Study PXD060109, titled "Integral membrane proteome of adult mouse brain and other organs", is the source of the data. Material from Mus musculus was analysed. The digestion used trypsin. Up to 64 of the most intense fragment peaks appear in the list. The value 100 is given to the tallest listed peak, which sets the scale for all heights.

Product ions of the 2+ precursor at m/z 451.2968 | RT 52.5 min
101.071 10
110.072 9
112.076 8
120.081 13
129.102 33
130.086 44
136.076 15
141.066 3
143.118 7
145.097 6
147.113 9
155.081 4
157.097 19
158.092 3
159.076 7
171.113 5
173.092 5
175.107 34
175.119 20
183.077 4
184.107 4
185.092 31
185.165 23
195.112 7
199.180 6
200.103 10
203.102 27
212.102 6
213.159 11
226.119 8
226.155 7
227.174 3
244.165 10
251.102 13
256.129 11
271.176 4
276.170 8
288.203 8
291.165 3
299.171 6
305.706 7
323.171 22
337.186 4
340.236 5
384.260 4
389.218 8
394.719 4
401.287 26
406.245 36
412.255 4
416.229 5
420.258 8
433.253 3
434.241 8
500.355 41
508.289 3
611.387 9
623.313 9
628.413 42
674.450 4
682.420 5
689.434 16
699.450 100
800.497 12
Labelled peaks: 130.086 = y1-NH3 | 129.102 = y1-H2O | 185.165 = a2 | 689.434 = y6 | 120.081 = imm. F | 213.159 = b2 | 244.165 = y2 | 147.113 = y1 | 226.155 = y2-H2O
Likeliest peptide: IVAVFKPK 0.90
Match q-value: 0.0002 | Protein match: Phosphatidylinositol 4-kinase type 2-alpha (Pi4k2a, Q2TBE6) | Location: 147-154 | Protein's organism: Mus musculus